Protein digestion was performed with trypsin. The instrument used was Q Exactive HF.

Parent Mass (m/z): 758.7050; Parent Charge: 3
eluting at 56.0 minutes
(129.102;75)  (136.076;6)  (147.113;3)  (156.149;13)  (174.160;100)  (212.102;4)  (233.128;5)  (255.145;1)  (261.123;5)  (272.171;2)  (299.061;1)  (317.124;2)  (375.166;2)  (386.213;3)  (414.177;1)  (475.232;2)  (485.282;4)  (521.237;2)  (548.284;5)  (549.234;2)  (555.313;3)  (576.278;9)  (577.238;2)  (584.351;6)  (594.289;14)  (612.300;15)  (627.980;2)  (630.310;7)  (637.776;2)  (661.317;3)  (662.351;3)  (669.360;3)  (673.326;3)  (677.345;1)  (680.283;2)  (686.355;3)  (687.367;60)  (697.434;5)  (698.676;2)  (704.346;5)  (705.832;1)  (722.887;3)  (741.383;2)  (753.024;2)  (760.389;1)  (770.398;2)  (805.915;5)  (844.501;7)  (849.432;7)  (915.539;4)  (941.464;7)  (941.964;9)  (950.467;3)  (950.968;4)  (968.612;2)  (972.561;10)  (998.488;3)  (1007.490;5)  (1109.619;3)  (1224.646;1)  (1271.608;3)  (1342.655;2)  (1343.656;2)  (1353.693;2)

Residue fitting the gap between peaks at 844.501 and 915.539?
A residue mass of 71.037, that of alanine (A), matches the observed gap of 71.038.

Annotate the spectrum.
y2 +PR at 272.171; y3 +N at 386.213; y4 +V at 485.282; y5 +V at 584.351; y6 +L at 697.434; y7 +F at 844.501; y8 +A at 915.539; y9 +G at 972.561; y10 +H at 1109.619; y10(2+) at 555.313; y11 +D at 1224.646; y12 +E at 1353.693; y12(2+) at 677.345; y14(2+) +SV at 770.398; y15(2+) +A at 805.915; y16(2+) +S at 849.432; y17(2+) +W[+15.9949] at 950.467; y18(2+) +N at 1007.490; y19(3+) +P at 704.346; b2 +YP at 261.123; b3 +N at 375.166; b4 +W[+15.9949] at 577.238; b12(2+) at 680.283; y2-NH3 at 255.145; y17-H2O(2+) at 941.464; y17-NH3(2+) at 941.964; y18-H2O(2+) at 998.488; a2 at 233.128; precursor-NH3(3+) at 753.024; internal PNW[+15.9949] at 414.177; imm Y at 136.076; y17(2+) iso1 at 950.968

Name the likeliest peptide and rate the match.
YPNW[+15.9949]SASVEDHGAFLVVNPR [fairly high, 90%]